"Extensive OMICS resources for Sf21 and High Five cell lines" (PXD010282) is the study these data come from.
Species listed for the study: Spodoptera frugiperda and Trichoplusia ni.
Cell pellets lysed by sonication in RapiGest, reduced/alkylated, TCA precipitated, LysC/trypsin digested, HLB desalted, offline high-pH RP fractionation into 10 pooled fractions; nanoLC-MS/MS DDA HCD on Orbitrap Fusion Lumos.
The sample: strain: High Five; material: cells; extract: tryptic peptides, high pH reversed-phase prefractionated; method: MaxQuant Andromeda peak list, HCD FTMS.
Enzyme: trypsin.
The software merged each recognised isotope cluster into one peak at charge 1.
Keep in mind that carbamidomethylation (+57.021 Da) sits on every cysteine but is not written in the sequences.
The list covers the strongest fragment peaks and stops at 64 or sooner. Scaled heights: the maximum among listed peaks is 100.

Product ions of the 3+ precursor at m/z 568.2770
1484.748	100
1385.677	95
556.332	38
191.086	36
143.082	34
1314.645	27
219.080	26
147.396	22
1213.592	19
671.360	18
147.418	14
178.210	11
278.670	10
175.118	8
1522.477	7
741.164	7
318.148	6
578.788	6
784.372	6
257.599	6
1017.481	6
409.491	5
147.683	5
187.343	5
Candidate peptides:
1. SMVATGAAVEDDPQRR (prob. 0.99)
Molecular formula: C68H115N23O26S; Calculated mass: 1701.8104 Da; Error: -0.7 ppm; Neutral mass: 1701.809 Da
Assignments: 143.082 is internal AA, 175.118 is y1+, 191.086 is a2+, 219.080 is b2+, 278.670 is y4++, 318.148 is b3+, 556.332 is y4+, 578.788 is y10++, 671.360 is y5+, 1213.592 is y11+, 1314.645 is y12+, 1385.677 is y13+, 1484.748 is y14+